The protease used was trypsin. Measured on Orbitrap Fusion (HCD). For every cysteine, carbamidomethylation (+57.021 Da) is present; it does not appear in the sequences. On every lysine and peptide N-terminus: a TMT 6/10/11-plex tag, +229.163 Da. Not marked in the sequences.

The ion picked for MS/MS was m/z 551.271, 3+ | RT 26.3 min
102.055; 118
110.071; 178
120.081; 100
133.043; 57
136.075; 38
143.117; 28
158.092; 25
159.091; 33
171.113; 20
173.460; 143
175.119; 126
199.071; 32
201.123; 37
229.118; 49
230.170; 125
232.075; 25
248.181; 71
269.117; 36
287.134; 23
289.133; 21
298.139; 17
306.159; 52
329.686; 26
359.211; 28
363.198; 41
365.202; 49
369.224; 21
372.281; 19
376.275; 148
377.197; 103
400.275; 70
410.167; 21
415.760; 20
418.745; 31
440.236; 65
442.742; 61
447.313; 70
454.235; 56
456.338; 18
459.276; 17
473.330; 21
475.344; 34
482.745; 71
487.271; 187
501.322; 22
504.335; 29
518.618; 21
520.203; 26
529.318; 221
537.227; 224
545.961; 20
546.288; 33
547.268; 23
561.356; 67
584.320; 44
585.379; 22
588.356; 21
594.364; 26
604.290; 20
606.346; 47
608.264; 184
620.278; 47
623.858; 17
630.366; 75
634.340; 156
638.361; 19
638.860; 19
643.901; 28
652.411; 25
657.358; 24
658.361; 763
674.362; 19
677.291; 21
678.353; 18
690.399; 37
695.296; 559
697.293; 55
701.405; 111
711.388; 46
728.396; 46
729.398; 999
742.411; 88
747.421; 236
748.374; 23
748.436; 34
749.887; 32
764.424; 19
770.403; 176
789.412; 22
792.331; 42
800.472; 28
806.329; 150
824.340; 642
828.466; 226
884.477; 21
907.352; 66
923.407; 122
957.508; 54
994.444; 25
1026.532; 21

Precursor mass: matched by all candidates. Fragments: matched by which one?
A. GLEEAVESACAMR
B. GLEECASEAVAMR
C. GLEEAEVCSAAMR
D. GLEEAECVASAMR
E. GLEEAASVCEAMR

Answer: A, GLEEAVESACAMR. Match counts for b and y ions: 16 for A, 7 for B, 11 for C, 10 for D and 9 for E.

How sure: high
Explained peaks: 729.398 -> b5; 658.361 -> b4; 824.340 -> y7; 695.296 -> y6; 828.466 -> b6; 537.227 -> y4; 529.318 -> b3; 608.264 -> y5; 806.329 -> y7-H2O; 175.119 -> y1; 230.170 -> intact tag; 923.407 -> y8; 102.055 -> immonium E; 701.405 -> a5; 377.197 -> y3; 630.366 -> a4; 400.275 -> b2; 133.043 -> immonium C(cam); 957.508 -> b7; 306.159 -> y2; 229.118 -> internal VE; 711.388 -> b5-H2O; 201.123 -> internal VE-CO; 269.117 -> y4++; 800.472 -> a6; 143.117 -> internal AV-CO; 520.203 -> y4-NH3; 158.092 -> y1-NH3; 994.444 -> y9; 232.075 -> internal AC; 501.322 -> a3; 289.133 -> y2-NH3; 1026.532 -> b8-H2O; 677.291 -> y6-H2O; 171.113 -> internal AV; 372.281 -> a2